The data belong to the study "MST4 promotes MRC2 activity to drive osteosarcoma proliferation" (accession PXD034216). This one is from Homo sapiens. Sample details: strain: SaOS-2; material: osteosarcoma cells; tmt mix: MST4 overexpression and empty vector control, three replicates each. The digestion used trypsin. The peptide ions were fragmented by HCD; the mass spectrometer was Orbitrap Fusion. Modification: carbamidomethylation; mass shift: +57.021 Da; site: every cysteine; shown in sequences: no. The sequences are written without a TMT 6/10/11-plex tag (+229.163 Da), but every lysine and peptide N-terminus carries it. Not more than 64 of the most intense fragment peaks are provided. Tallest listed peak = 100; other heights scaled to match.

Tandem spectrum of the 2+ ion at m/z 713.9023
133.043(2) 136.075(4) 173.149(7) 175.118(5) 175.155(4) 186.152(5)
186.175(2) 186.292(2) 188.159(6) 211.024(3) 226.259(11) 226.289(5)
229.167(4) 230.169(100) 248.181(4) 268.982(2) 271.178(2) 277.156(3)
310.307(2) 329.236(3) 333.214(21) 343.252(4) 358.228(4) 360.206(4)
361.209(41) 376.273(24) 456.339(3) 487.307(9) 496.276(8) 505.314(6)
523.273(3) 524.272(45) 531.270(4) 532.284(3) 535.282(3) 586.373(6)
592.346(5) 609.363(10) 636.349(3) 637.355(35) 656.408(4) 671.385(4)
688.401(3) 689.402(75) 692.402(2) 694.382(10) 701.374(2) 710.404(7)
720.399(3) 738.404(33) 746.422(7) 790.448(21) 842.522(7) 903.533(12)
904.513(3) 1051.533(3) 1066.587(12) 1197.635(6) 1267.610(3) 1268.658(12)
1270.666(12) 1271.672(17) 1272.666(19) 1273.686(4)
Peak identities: y1 = 376.27; y2 = 505.31; y3 = 592.35; y4 = 689.40; y5 = 790.45; y6 = 903.53; y7 = 1066.59; b1 = 361.21; b2 = 524.27; b3 = 637.36; b4 = 738.40; b7 = 1051.53; y2-18 = 487.31; y4-18 = 671.39; b4-18 = 720.40; a1 = 333.21; a2 = 496.28; a3 = 609.36; a4 = 710.40; internal YL = 277.16; immonium Y = 136.08; whole tag = 230.17
Shortlist:
  MYLTPSEK 99%
Modified residues: only the fixed ones
Chemical formula: C59[13C]8H109N11[15N]2O18S
Share of listed intensity explained: 69%
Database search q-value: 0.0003
Measured neutral mass: 1425.790 Da